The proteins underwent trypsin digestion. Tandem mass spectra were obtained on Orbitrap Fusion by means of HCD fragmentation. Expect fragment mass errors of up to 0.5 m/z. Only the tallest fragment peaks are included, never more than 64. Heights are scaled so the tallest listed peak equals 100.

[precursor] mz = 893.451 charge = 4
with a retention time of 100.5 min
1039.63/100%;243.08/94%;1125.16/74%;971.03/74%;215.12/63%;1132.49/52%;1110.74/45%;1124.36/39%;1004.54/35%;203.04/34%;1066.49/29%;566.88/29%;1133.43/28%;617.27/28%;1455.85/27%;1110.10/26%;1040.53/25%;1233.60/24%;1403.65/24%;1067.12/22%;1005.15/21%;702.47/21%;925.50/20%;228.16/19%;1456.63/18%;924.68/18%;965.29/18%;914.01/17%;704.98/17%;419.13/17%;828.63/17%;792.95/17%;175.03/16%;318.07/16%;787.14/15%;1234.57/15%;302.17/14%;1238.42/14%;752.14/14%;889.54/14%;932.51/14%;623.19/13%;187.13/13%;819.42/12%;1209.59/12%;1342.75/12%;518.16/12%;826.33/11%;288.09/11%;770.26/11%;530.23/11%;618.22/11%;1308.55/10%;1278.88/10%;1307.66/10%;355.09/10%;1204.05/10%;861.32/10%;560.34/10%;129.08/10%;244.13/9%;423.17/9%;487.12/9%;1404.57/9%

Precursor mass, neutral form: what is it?
That works out to 3569.775 Da: (m/z − 1.00728) × 4.

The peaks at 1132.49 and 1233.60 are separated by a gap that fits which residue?
Spacing 101.11 -> threonine (T), residue mass 101.05.

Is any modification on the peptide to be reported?
The answer is no.

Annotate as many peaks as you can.
423.17 [y3], 623.19 [y5], 770.26 [y6], 1132.49 [y9], 566.88 [y9²⁺], 1233.60 [y10], 617.27 [y10²⁺], 1403.65 [y12], 702.47 [y12²⁺], 1278.88 [y22²⁺], 1342.75 [y23²⁺], 1455.85 [y25²⁺], 1004.54 [y26³⁺], 243.08 [b2], 560.34 [b5], 129.08 [y1-H2O], 215.12 [a2], 518.16 [y4-H2O or y8²⁺], 1066.49 [y18²⁺ or y28³⁺], 1133.43 [y9 iso1], 1234.57 [y10 iso1], 1404.57 [y12 iso1]

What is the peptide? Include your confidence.
IEMGETPEQAVVRELQEEVGITPQHFSLFEK, 99%

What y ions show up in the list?
y3, y5, y6, y9, y10, y12, y22, y23, y25 and y26.

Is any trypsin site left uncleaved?
The sequence shows 1: after R13.